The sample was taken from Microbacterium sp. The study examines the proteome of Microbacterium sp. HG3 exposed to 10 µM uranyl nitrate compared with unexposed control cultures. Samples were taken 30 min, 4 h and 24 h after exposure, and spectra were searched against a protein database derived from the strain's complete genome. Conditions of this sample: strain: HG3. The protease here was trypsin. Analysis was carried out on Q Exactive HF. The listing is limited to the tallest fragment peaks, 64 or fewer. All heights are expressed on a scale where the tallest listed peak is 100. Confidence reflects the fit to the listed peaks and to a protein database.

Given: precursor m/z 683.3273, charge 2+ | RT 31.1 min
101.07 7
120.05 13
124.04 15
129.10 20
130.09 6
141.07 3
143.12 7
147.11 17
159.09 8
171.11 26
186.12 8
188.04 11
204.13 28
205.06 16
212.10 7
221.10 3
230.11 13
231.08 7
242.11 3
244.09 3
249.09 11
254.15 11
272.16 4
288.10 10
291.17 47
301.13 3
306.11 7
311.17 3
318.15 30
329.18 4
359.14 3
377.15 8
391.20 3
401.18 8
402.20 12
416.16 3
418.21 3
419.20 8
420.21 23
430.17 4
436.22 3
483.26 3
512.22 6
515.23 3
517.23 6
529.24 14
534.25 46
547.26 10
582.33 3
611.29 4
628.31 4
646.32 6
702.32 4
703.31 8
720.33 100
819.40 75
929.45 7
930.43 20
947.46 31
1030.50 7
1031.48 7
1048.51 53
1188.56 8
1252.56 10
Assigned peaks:
| m/z | ion |
|---|---|
| 147.11 | y1 +K |
| 204.13 | y2 +G |
| 291.17 | y3 +S |
| 420.21 | y4 +E |
| 534.25 | y5 +N |
| 720.33 | y6 +W |
| 819.40 | y7 +V |
| 947.46 | y8 +Q |
| 1048.51 | y9 +T |
| 1252.56 | y11 +GM[Oxidation] |
| 171.11 | b2 +LG |
| 318.15 | b3 +M[Oxidation] |
| 419.20 | b4 +T |
| 547.26 | b5 +Q |
| 646.32 | b6 +V |
| 129.10 | y1-H2O |
| 130.09 | y1-NH3 |
| 186.12 | y2-H2O |
| 402.20 | y4-H2O |
| 517.23 | y5-NH3 |
| 702.32 | y6-H2O |
| 703.31 | y6-NH3 |
| 929.45 | y8-H2O |
| 930.43 | y8-NH3 |
| 1030.50 | y9-H2O |
| 1031.48 | y9-NH3 |
| 1188.56 | y11-CH4SO |
| 254.15 | b3-CH4SO |
| 401.18 | b4-H2O |
| 483.26 | b5-CH4SO |
| 529.24 | b5-H2O |
| 582.33 | b6-CH4SO |
| 628.31 | b6-H2O |
| 143.12 | a2 |
| 391.20 | a4 |
| 205.06 | int. GM[Oxidation] |
| 212.10 | int. TQ-H2O |
| 221.10 | int. M[Oxidation]T-CO |
| 230.11 | int. TQ |
| 231.08 | int. M[Oxidation]T-H2O |
| 244.09 | int. NE |
| 249.09 | int. M[Oxidation]T |
| 288.10 | int. GM[Oxidation]T-H2O |
| 301.13 | int. WN |
| 306.11 | int. GM[Oxidation]T |
| 311.17 | int. TQV-H2O |
| 329.18 | int. TQV |
| 359.14 | int. M[Oxidation]TQ-H2O |
| 377.15 | int. M[Oxidation]TQ |
| 430.17 | int. WNE |
| 101.07 | immonium Q |
| 159.09 | immonium W |
Suggested sequence: LGM[Oxidation]TQVWNESGK (0.99)
PTMs: oxidation on M3
Formula: C58H92N16O20S
Calculated mass: 1364.6395 Da
Precursor error: +0.4 ppm
Intensity explained: 92%
Backbone bonds with an ion: 11 of 11
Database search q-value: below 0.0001
Protein match: Large ribosomal subunit protein uL3 (rplC, A0AAJ5V914)
Residues: 17-28
Neutral mass: 1364.640 Da
Order taken from the database: none